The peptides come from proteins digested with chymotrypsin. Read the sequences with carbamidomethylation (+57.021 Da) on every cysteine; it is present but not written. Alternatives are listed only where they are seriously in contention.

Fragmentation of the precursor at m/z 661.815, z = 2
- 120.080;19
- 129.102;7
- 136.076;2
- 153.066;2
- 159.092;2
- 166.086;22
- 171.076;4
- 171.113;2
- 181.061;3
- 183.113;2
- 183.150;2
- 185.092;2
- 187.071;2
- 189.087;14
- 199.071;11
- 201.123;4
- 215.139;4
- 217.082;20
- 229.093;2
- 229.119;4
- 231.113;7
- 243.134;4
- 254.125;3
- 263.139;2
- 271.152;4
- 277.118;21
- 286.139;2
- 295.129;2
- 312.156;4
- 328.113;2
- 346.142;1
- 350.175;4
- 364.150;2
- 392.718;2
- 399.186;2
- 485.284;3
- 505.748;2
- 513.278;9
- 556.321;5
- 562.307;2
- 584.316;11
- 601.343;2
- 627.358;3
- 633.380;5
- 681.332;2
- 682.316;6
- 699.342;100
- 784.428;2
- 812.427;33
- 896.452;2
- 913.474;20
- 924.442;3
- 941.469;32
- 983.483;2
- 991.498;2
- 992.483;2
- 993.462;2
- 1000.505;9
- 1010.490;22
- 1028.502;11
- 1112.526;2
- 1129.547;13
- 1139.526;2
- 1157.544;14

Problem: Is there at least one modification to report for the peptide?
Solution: Modifications to report: none.

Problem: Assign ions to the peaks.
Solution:
166.086	y1 +F
295.129	y2 +E
271.152	b2 +NR
513.278	b4 +EL
584.316	b5 +A
699.342	b6 +D
350.175	b6^2
812.427	b7 +L
941.469	b8 +E
1028.502	b9 +S
1157.544	b10 +E
277.118	y2-H2O
364.150	y3-H2O
254.125	b2-NH3
681.332	b6-H2O
682.316	b6-NH3
924.442	b8-NH3
1010.490	b9-H2O
505.748	b9-H2O^2
1139.526	b10-H2O
485.284	a4
556.321	a5
784.428	a7
913.474	a8
1000.505	a9
1129.547	a10
187.071	int(AD)
189.087	int(ES-CO)
199.071	int(ES-H2O)
201.123	int(DL-CO)
215.139	int(EL-CO)
217.082	int(ES)
229.119	int(DL)
243.134	int(EL)
120.080	imm. F

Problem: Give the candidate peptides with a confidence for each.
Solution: NRELADLESEF, probability 99%

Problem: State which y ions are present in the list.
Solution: y1 and y2.

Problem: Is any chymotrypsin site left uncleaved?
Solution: 2 missed, following L4 and L7.